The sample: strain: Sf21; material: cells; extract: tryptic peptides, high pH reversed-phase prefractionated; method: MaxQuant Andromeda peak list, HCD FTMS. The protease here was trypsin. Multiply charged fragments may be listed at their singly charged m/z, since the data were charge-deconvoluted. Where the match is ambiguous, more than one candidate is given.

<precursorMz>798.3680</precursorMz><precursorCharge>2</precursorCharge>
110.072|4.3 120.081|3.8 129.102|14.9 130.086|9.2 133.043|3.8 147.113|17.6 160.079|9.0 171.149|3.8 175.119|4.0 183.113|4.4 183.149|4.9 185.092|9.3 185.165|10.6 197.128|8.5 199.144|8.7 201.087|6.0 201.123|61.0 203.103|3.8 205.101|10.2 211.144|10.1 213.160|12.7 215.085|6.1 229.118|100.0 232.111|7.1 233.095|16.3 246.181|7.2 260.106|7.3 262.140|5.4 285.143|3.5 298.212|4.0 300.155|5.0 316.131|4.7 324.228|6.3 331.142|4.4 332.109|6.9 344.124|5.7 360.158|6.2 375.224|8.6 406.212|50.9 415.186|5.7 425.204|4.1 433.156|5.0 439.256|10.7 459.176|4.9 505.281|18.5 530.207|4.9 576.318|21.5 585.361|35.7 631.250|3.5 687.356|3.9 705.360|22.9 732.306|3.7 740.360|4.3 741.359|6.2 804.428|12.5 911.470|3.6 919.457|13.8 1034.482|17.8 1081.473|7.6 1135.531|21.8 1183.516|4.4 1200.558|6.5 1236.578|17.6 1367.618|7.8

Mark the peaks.
129.102 y1-H2O, 130.086 y1-NH3, 133.043 C(cam) immonium, 147.113 y1, 185.092 int TT-H2O, 201.087 int EA, 201.123 a2, 203.103 int TT, 205.101 int MT-CO, 215.085 int MT-H2O, 229.118 b2, 232.111 int VC[Carbamidomethyl]-CO, 233.095 int MT, 246.181 y2, 260.106 int VC[Carbamidomethyl], 300.155 int VEA, 331.142 int AVC[Carbamidomethyl], 332.109 int TDD, 360.158 b3, 406.212 y3, 433.156 int TTDD, 505.281 y4, 576.318 y5, 687.356 y6-H2O, 705.360 y6, 804.428 y7, 919.457 y8, 1034.482 y9, 1135.531 y10, 1236.578 y11, 1367.618 y12

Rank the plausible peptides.
1) VEMTTDDVEAVC[Carbamidomethyl]VK, probability 99%

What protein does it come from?
Activating transcription factor 7-interacting protein 1 (LOC118272496, A0A9R0D8Z8, Spodoptera frugiperda), residues 197 to 210; the same sequence is also encoded elsewhere (other genes: 2).

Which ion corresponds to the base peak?
The annotation at m/z 229.118 is b2, which stands for the first 2 residues (VE), charge 1+.

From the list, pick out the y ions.
y1, y2, y3, y4, y5, y6, y7, y8, y9, y10, y11 and y12.